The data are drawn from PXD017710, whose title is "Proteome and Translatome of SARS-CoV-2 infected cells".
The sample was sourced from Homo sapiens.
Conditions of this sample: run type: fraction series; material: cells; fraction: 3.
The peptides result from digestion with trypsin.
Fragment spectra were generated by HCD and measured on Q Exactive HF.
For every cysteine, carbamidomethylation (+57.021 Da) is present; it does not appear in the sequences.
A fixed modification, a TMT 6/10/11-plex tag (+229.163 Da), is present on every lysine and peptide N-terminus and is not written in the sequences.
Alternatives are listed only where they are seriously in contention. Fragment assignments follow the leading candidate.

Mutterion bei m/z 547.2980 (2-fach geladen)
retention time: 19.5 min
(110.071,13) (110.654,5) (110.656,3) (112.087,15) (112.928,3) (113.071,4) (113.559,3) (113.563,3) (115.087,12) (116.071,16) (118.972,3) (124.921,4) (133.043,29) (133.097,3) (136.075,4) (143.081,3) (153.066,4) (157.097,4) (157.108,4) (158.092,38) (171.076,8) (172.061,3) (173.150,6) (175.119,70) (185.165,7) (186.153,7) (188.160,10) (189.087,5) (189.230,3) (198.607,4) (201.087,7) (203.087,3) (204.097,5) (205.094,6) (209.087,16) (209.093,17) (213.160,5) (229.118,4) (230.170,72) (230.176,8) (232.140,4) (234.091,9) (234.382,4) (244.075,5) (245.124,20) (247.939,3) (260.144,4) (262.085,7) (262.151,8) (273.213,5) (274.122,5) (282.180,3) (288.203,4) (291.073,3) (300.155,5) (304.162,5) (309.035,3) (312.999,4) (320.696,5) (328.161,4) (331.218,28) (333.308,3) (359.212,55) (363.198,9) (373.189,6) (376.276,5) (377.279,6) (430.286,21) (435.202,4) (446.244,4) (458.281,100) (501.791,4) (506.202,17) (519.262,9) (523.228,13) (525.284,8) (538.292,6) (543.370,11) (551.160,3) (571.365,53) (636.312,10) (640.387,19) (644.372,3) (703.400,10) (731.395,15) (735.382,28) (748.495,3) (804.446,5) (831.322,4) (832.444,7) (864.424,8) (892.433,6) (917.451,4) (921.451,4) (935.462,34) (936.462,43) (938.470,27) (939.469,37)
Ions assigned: 458.281 [b2] | 230.170 [tag ion] | 175.119 [y1] | 359.212 [b1] | 571.365 [b3] | 158.092 [y1-NH3] | 133.043 [imm. C(cam)] | 735.382 [y6] | 331.218 [a1] | 430.286 [a2] | 245.124 [y2-NH3] | 506.202 [y4-NH3] | 731.395 [b4] | 112.087 [imm. R-NH3] | 523.228 [y4] | 543.370 [a3] | 636.312 [y5] | 703.400 [a4] | 234.091 [internal CT-CO] | 363.198 [y3] | 262.151 [y2] | 171.076 [internal TS-H2O] | 262.085 [internal CT] | 185.165 [internal VI-CO] | 832.444 [b5] | 373.189 [internal VIC] | 538.292 [precursor-H2O++] | 213.160 [internal VI] | 189.087 [internal TS] | 274.122 [internal IC] | 244.075 [internal CT-H2O] | 804.446 [a5] | 157.108 [y1-H2O]
Top candidate: EVICTSR
Estimated confidence: very high, 99%
PTMs: only the fixed ones; Elemental formula: C42[13C]4H81N12[15N]O15S; Calculated monoisotopic mass: 1092.5800 Da; Explained intensity: 59%; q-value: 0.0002; Protein match: U6 snRNA-associated Sm-like protein LSm4 (LSM4, Q9Y4Z0)